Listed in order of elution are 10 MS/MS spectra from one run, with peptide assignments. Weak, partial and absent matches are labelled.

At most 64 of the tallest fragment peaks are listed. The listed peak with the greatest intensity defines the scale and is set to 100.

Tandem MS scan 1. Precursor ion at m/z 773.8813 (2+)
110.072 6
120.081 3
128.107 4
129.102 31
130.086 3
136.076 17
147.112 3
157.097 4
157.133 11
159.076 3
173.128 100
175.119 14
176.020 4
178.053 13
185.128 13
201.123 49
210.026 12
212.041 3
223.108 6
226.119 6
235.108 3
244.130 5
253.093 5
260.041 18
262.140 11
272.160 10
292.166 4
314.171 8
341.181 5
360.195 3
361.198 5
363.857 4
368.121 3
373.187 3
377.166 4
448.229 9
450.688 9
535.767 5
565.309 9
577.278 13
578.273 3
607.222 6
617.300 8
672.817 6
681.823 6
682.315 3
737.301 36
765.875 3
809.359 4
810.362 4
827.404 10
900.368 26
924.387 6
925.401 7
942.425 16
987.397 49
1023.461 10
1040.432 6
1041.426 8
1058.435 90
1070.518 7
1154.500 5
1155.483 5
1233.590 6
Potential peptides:
1. ALEYKDFDKFDR 99%
Identified fragments:
mz,ion
120.081,imm(F)
136.076,imm(Y)
157.133,a2
175.119,y1
185.128,b2
314.171,b3
535.767,y8++
565.309,y4
617.300,y9++
672.817,y10-H2O++
681.823,y10++
827.404,y6
925.401,y7-NH3
942.425,y7
1070.518,y8
1233.590,y9

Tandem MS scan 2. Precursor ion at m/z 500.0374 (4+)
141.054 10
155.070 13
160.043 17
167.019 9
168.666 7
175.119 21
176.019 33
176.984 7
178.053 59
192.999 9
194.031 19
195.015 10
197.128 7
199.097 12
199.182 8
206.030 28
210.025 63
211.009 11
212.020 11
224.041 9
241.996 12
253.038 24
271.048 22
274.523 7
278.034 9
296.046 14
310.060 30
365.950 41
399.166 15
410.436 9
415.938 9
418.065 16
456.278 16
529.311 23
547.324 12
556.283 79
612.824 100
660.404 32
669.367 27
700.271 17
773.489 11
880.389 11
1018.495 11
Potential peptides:
1. KLGFTIILLTGRDEHQR 90%
Identified fragments:
mz,ion
175.119,y1
529.311,b5-H2O
547.324,b5
556.283,y9++
612.824,y10++
660.404,b6
669.367,y11++
773.489,b7
880.389,y7-NH3

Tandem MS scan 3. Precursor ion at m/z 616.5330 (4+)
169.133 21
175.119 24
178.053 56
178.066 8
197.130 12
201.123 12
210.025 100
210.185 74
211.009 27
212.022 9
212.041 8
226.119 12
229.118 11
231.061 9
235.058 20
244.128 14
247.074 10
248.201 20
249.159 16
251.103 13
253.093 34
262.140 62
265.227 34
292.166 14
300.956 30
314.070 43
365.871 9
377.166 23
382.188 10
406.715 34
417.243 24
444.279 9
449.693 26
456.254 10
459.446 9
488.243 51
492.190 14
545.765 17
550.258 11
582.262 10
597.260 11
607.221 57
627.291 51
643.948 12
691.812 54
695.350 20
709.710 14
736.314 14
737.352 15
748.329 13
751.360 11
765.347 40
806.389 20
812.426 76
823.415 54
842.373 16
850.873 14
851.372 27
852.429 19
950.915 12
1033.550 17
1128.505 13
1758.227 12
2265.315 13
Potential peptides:
1. MKPVFC(+57.02)GNFEYDARESDLER 90%
Identified fragments:
mz,ion
175.119,y1
382.188,b6++
417.243,y3
488.243,y8++
545.765,y9++
597.260,b10-NH3++
627.291,y10++
691.812,y11++
736.314,b12-NH3++
765.347,y12++
842.373,y14-NH3++
850.873,y14++
851.372,y14++ 13C

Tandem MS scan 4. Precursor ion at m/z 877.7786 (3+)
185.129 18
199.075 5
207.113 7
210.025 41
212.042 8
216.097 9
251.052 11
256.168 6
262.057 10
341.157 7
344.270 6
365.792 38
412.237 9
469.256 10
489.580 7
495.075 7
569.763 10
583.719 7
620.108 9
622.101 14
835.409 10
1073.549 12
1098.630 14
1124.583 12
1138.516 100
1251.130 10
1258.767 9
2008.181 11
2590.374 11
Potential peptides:
1. LAAETNNVGPWKVIPSQC(+57.02)ENYIK 60%
Identified fragments:
mz,ion
185.129,b2
256.168,b3
412.237,PWK internal
469.256,GPWK internal
569.763,y9++
1073.549,y18++
1138.516,y9
1251.130,y22-NH3++

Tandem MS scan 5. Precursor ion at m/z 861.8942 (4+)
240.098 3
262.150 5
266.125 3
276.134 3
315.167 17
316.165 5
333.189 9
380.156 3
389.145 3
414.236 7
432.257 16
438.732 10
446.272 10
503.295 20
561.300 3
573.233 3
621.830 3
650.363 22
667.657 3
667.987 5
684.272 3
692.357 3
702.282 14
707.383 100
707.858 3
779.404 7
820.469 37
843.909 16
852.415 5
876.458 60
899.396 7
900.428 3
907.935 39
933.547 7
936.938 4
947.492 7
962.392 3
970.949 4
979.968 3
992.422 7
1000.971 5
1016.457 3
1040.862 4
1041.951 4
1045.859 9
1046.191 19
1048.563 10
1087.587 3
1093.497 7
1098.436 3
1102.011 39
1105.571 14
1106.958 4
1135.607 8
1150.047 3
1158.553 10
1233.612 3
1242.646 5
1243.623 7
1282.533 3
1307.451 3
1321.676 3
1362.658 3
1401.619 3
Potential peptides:
1. AHGYGSEPYDDNKFSEWVEQGTAPAFDASLR 90%
Identified fragments:
mz,ion
266.125,b3
316.165,PAF internal
438.732,y8++
446.272,y4
561.300,y5
573.233,b6
684.272,b7-H2O
702.282,b7
779.404,y7
876.458,y8
947.492,y9
962.392,b9
992.422,b17++
1041.951,b18++
1048.563,y10
1105.571,y11
1233.612,y12
1362.658,y13

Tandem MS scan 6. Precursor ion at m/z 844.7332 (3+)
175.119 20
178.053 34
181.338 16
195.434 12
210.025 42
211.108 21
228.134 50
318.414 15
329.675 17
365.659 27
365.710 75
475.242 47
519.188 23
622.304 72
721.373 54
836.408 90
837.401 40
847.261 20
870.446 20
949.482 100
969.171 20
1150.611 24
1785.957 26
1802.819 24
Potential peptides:
1. VQYDPKEC(+57.02)SFESLLDVFWNR 90%
Identified fragments:
mz,ion
175.119,y1
211.108,b2-NH3
228.134,b2
475.242,y3
622.304,y4
721.373,y5
836.408,y6
949.482,y7

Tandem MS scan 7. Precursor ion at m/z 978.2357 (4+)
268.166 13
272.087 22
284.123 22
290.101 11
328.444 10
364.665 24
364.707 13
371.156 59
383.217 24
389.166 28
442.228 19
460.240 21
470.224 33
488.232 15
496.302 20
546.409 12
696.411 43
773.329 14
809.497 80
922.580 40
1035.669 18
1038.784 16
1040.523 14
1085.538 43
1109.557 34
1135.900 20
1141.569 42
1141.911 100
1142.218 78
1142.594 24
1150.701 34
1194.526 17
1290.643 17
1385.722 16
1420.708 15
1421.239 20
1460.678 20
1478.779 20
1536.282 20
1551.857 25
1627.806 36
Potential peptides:
1. VSDSVPAPSDDAEQLRTAFEGWGTNEDLIISILAHR 90%
Identified fragments:
mz,ion
268.166,VPA internal
284.123,b3-H2O
371.156,b4-H2O
383.217,y3
389.166,b4
442.228,AEQL internal
460.240,a5
470.224,b5-H2O
488.232,b5
496.302,y4
696.411,y6
809.497,y7
922.580,y8
1035.669,y9
1085.538,y29+++
1141.569,y31+++
1141.911,y31+++ 13C
1150.701,y10
1551.857,y14
1627.806,y29++

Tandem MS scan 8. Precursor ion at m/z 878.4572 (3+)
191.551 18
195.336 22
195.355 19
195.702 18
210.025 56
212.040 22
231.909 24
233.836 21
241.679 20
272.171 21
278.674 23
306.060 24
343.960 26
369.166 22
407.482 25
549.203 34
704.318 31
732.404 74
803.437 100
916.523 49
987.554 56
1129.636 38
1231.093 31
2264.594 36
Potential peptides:
1. SATIEGIEKWPYEAAAIAFEAIPR 90%
Identified fragments:
mz,ion
272.171,y2
732.404,y6
803.437,y7
916.523,y8
987.554,y9
1129.636,y11

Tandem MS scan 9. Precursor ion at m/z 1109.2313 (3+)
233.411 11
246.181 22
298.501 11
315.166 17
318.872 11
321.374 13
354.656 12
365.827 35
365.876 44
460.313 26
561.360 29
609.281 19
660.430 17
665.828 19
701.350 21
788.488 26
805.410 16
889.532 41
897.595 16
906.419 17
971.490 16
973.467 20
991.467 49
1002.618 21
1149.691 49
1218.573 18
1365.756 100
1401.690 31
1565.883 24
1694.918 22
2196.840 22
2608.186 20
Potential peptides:
1. NSLKESSASSPELATEESISEFLTQVTTLVK 99%
Identified fragments:
mz,ion
246.181,y2
315.166,b3
460.313,y4
561.360,y5
609.281,b12++
660.430,y6
665.828,b13++
701.350,b14++
788.488,y7
889.532,y8
973.467,b10-H2O
991.467,b10
1002.618,y9
1149.691,y10
1365.756,y12
1401.690,b14
1565.883,y14
1694.918,y15

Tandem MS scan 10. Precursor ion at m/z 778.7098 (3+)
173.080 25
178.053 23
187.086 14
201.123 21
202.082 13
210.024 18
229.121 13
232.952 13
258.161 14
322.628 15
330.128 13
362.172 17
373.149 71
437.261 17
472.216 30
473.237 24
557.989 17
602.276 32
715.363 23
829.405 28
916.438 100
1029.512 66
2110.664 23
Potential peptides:
1. DAWVFDIDETLLSNIEYYK 90%
Identified fragments:
mz,ion
201.123,LS internal
202.082,SN internal
362.172,VFD internal
373.149,b3
472.216,b4
473.237,y3
602.276,y4
715.363,y5
829.405,y6
916.438,y7
1029.512,y8

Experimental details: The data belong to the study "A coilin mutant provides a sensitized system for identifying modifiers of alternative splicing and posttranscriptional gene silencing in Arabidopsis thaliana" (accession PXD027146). Taxon: Arabidopsis thaliana. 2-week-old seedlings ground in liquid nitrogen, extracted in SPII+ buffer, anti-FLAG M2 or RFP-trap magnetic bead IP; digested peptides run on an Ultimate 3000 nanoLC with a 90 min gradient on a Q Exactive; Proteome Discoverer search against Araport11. The sample: strain: Col-0; material: seedlings; time: 2 weeks old. Protease for the digest: trypsin. Instrument used: Q Exactive. Fragmentation used: HCD.